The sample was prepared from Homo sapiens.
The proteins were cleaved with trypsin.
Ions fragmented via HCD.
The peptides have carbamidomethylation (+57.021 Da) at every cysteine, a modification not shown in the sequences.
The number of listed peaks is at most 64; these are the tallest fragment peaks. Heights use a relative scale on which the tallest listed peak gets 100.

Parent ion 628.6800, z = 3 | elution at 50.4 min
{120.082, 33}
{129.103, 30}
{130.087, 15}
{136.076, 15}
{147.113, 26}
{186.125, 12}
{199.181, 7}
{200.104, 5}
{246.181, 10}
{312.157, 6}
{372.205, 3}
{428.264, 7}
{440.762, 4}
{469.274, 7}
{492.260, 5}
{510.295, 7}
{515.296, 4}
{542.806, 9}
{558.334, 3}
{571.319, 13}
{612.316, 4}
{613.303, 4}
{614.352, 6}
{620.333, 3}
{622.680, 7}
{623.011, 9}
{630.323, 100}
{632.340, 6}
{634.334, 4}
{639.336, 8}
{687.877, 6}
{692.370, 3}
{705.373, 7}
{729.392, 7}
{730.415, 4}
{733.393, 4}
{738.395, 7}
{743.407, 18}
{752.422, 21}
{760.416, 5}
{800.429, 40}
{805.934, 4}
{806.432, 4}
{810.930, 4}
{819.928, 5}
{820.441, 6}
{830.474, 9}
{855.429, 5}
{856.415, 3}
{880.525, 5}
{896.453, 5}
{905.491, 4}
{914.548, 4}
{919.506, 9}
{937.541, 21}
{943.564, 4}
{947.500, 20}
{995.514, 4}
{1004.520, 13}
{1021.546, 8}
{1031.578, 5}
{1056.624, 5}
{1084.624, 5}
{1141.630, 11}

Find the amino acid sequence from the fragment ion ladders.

Precursor m/z 628.6800 at 3+ works out to 1883.018 Da neutral mass.

y series (read from the C-terminus; start 19.018, water plus a proton):
y1 147.113: +128.095 = K
y2 246.181: +99.068 = V
y4 510.295: +264.114 = possibly T + Y
y5 639.336: +129.041 = E
y6 752.422: +113.086 = L/I
y7 880.525: +128.103 = K
y8 937.541: +57.016 = G
y10 1141.630: +204.089 = possibly F + G
Delta mass, final y ion to intact peptide (MH+): 742.40 = an unread stretch

b-ion series, N-terminus onward, starting at 1.007 (a proton):
b? 428.264: +427.257 = an unread stretch
b? 515.296: +87.032 = S
b? 630.323: +115.027 = D
b? 743.407: +113.084 = L/I
b? 800.429: +57.022 = G
b? 947.500: +147.071 = F
b? 1004.520: +57.020 = G

Sequence with mass gaps: (427.257 Da)SDLGFGKLE(264.114 Da)VK. Mass does not tell L from I, so L stands for either.

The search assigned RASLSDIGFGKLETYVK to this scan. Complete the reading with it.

RASL weighs 427.254, for the gap of 427.257.
TY weighs 264.111, for the gap of 264.114.
Peptide mass: 1883.015 Da (calculated).

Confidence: confident, 99%
Peak annotations:
* 147.113 = y1+
* 246.181 = y2+
* 510.295 = y4+
* 639.336 = y5+
* 752.422 = y6+
* 880.525 = y7+
* 440.762 = y7++
* 937.541 = y8+
* 469.274 = y8++
* 542.806 = y9++
* 1141.630 = y10+
* 571.319 = y10++
* 428.264 = b4+
* 515.296 = b5+
* 630.323 = b6+
* 743.407 = b7+
* 372.205 = b7++
* 800.429 = b8+
* 947.500 = b9+
* 1004.520 = b10+
* 687.877 = b13++
* 738.395 = b14++
* 819.928 = b15++
* 129.103 = y1-H2O+
* 130.087 = y1-NH3+
* 820.441 = y15-NH3++
* 612.316 = b6-H2O+
* 614.352 = b12-H2O++
* 729.392 = b14-H2O++
* 810.930 = b15-H2O++
* 919.506 = a9+
* 622.680 = p-H2O+++
* 623.011 = p-NH3+++
* 186.125 = internal GK
* 120.082 = imm. F
* 136.076 = imm. Y